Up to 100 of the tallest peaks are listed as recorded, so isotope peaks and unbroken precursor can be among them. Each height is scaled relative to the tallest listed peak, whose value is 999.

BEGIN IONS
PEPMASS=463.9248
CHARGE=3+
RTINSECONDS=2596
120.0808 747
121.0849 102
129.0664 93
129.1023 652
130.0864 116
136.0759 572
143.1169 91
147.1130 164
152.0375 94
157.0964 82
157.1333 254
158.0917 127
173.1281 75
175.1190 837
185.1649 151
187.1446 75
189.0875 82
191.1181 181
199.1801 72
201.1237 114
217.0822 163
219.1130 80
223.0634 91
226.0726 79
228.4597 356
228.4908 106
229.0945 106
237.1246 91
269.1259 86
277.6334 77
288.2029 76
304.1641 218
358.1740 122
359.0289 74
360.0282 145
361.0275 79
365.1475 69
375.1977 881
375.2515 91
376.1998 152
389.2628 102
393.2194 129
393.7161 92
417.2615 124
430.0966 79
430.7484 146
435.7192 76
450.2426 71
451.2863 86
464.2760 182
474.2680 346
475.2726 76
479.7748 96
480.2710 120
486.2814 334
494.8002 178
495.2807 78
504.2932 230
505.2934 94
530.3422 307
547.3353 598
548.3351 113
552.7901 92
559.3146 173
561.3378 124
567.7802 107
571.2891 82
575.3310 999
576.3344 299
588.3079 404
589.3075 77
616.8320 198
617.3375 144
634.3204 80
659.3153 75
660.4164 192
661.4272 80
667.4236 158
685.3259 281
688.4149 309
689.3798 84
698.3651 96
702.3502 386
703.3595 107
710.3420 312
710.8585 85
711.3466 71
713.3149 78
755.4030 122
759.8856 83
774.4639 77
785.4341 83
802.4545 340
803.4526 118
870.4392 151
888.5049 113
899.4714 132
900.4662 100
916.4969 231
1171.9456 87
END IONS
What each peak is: y1 +R at 175.1190; y2 +E at 304.1641; y3 +A at 375.1977; y4 +V at 474.2680; y5 +N at 588.3079; y6 +N at 702.3502; b3 +RFI at 417.2615; b4 +S at 504.2932; b5 +A at 575.3310; b6 +L at 688.4149; b7 +N at 802.4545; b8 +N at 916.4969; y1-NH3 at 158.0917; y3-NH3 at 358.1740; y5-NH3 at 571.2891; y6-NH3 at 685.3259; b4-H2O at 486.2814; b7-NH3 at 785.4341; b7-NH3(2+) at 393.2194; b8-NH3 at 899.4714; b8-NH3(2+) at 450.2426; a3 at 389.2628; a5 at 547.3353; a6 at 660.4164; a7 at 774.4639; a8 at 888.5049; IS-CO internal at 173.1281; IS internal at 201.1237; NN internal at 229.0945; F immonium at 120.0808; F immonium 13C at 121.0849; y3 13C at 376.1998; y4 13C at 475.2726; b4 13C at 505.2934; a5 13C at 548.3351; b5 13C at 576.3344; y5 13C at 589.3075; y6 13C at 703.3595; b7 13C at 803.4526
Putative peptide: RFISALNNVAER (99%)
Modified residues: none
Chemical formula: C60H100N20O18
Calculated monoisotopic mass: 1388.7524 Da
Mass error: +0.1 ppm
Intensity explained: 55%
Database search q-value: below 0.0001
Protein: DNA helicase MCM8 (MCM8, Q9UJA3)
Location: 778-789
Residues whose order the peaks leave open: R1-I3

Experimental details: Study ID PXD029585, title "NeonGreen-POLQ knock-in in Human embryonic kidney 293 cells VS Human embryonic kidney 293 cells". Sample organism: Homo sapiens. Sample conditions: strain: HEK-293T; material: nuclear extract; extract: mNeonGreen-Trap immunoprecipitation. Protein cleavage by trypsin. Instrument = Orbitrap Exploris 480; fragmentation = HCD.